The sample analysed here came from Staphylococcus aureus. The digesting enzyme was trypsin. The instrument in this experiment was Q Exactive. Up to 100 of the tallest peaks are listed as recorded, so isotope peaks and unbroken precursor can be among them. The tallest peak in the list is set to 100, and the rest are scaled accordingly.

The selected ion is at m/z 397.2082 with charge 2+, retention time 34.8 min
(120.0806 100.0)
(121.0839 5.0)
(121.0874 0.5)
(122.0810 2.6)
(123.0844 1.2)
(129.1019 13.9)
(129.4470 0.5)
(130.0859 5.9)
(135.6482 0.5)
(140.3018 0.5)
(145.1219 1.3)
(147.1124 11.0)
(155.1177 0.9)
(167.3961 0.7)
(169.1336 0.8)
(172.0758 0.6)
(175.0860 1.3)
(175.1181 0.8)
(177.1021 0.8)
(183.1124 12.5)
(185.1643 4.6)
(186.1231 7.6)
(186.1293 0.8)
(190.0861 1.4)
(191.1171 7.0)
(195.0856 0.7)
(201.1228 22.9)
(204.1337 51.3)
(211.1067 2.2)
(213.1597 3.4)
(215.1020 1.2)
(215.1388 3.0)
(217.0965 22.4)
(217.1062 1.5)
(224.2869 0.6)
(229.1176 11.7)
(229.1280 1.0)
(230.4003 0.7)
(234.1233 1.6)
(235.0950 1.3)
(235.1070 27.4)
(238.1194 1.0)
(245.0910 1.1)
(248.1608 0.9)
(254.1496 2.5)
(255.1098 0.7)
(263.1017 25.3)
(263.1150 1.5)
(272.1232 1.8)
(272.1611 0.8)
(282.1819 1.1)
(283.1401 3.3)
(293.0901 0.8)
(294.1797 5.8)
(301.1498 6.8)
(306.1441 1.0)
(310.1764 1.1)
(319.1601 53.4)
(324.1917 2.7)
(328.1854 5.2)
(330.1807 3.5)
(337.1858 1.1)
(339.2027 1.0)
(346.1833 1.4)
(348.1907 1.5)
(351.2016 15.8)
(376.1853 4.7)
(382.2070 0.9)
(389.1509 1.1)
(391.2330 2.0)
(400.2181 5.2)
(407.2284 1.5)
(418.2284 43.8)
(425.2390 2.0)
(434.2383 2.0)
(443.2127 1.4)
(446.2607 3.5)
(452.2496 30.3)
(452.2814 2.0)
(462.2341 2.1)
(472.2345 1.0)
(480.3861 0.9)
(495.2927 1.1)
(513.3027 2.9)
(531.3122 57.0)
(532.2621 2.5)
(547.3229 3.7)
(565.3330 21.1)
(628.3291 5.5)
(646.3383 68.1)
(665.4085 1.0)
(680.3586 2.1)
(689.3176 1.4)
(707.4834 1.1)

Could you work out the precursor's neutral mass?
Using (m/z − 1.00728) × 2, the mass is 792.402 Da.

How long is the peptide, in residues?
7 residues in total.

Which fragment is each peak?
147.1124 is y1, 204.1337 is y2, 319.1601 is y3, 418.2284 is y4, 531.3122 is y5, 646.3383 is y6, 263.1017 is b2, 376.1853 is b3, 129.1019 is y1-H2O, 130.0859 is y1-NH3, 186.1231 is y2-H2O, 301.1498 is y3-H2O, 400.2181 is y4-H2O, 513.3027 is y5-H2O, 628.3291 is y6-H2O, 245.0910 is b2-H2O, 235.1070 is a2, 348.1907 is a3, 185.1643 is int(IV-CO), 201.1228 is int(DI-CO), 213.1597 is int(IV), 215.1020 is int(VD), 229.1176 is int(DI), 272.1232 is int(VDG), 328.1854 is int(DIV), 443.2127 is int(DIVD), 120.0806 is immonium F, 121.0839 is immonium F isotope

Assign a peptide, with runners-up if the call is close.
FDIVDGK, 99%

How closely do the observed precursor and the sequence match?
A theoretical m/z of 397.2082 puts the error at +0.1 ppm.

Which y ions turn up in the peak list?
y1, y2, y3, y4, y5 and y6.

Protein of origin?
Poly(ribitol-phosphate) beta-N-acetylglucosaminyltransferase TarS (tarS, A0A0H3JPC6), residues 328 to 334.